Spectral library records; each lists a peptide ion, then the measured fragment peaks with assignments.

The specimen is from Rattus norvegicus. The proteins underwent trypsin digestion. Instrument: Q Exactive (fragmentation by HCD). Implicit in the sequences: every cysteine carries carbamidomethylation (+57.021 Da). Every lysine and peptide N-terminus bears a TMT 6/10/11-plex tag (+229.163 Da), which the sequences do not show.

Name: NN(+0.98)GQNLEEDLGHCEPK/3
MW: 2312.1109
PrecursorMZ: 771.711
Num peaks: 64
102.055 3 E immonium
110.067 2
110.071 53 H immonium
155.092 3
167.092 13 int. GH-CO
173.149 2
178.061 2
178.228 30
195.087 12 int. GH
230.170 39 intact tag
241.081 2
247.197 3
298.096 8 int. HC
308.171 3 int. LGH
312.677 2
318.212 2
319.210 3
322.662 2
330.271 2
344.212 10 b1+
355.118 2 int. GHC
362.222 2
376.275 20 y1+
379.685 8
409.127 3 int. HCE-H2O
426.289 2
427.137 2 int. HCE
436.228 3
450.233 12 y5++
459.239 30 b2+
461.225 6
473.328 100 y2+
473.367 3
480.982 2
516.260 10 b3+
533.290 5
584.360 15 y3-H2O+
602.370 15 y3+
616.323 7 a4+
644.318 24 b4+
647.362 2
730.366 2 a5+
737.949 2
741.335 3 b5-NH3+
758.362 44 b5+
762.400 50 y4+
785.375 2
833.380 2
842.383 2
843.453 8 a6+
871.444 16 b6+
899.454 9 y5+
956.481 12 y6+
972.494 2 a7+
1000.486 11 b7+
1021.369 2
1129.536 5 b8+
1226.546 3 b9-H2O+
1227.538 7 b9-NH3+
1244.557 33 b9+
1357.638 7 b10+
1397.641 2 b11-NH3+
1414.665 15 b11+
1458.994 2
P(correct): 0.98